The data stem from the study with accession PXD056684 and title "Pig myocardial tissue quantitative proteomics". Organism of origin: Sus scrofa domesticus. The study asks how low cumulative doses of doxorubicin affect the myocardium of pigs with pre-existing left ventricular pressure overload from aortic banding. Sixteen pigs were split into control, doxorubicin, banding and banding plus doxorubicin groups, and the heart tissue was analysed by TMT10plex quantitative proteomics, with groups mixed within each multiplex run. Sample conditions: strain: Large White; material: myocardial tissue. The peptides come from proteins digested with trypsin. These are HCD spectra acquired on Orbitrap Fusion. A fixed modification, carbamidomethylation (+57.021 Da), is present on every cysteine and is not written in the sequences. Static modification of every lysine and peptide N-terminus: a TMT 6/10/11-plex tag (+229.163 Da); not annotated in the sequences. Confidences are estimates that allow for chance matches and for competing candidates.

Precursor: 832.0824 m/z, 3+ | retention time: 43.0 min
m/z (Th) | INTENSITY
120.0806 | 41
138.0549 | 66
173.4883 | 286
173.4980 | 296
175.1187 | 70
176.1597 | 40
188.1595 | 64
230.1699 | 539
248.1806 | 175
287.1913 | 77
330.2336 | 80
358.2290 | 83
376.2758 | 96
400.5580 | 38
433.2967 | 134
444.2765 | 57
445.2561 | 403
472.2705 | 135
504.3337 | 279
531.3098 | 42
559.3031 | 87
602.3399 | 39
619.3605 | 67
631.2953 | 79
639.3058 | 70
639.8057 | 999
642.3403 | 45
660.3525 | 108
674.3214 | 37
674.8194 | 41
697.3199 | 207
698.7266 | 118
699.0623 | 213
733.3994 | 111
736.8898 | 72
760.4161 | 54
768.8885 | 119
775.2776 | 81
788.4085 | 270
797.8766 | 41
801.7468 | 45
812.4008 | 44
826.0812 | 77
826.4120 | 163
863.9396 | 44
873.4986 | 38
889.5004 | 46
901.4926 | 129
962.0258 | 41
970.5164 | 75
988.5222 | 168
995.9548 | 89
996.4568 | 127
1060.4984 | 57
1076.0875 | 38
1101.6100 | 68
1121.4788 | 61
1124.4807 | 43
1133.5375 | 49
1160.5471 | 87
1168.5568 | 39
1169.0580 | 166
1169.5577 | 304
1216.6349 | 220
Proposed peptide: GANSTQLSIDNCDRNDAGK, 0.99
Molecular formula: C94[13C]8H170N30[15N]2O38S
Explained intensity: 65%
Cleavages seen: 16 of 18
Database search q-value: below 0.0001
Measured neutral mass: 2493.225 Da
Identified fragments: {"whole tag": 230.1699, "b1": 287.1913, "a2": 330.2336, "b2": 358.2290, "y1": 376.2758, "y2": 433.2967, "a3": 444.2765, "y6++": 445.2561, "b3": 472.2705, "y3": 504.3337, "a4": 531.3098, "b4": 559.3031, "y4-NH3": 602.3399, "y4": 619.3605, "y9-NH3++": 631.2953, "y9++": 639.8057, "b5-H2O": 642.3403, "b5": 660.3525, "y10++": 697.3199, "y5": 733.3994, "a6": 760.4161, "b6": 788.4085, "precursor-H2O+++": 826.0812, "precursor-NH3+++": 826.4120, "a7": 873.4986, "y6": 889.5004, "b7": 901.4926, "b8-H2O": 970.5164, "b8": 988.5222, "b16++": 995.9548, "b16++ M+1": 996.4568, "y17-NH3++": 1060.4984, "b9": 1101.6100, "b10": 1216.6349}